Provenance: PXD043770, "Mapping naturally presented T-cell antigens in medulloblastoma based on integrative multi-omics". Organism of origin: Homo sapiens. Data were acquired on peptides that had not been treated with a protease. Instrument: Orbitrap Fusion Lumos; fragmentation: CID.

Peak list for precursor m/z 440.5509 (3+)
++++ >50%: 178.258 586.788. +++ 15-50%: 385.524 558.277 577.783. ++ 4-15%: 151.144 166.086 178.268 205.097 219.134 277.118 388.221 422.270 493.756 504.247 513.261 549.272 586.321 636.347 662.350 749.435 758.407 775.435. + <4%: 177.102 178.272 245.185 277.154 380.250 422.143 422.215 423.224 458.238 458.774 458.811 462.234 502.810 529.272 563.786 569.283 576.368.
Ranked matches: {"FGEALVRHDEF": 0.99}
Mods: none
Monoisotopic mass: 1318.6306 Da
Bonds covered: 6 of 10
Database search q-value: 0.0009
Residues whose order the peaks leave open: L5-D9
Explained peaks: [(166.086, "y1"), (177.102, "a2"), (205.097, "b2"), (277.118, "y2-18"), (458.238, "y7^2"), (493.756, "y8^2"), (513.261, "b9^2"), (549.272, "y9-18^2"), (558.277, "y9^2"), (577.783, "b10^2"), (586.788, "y10^2")]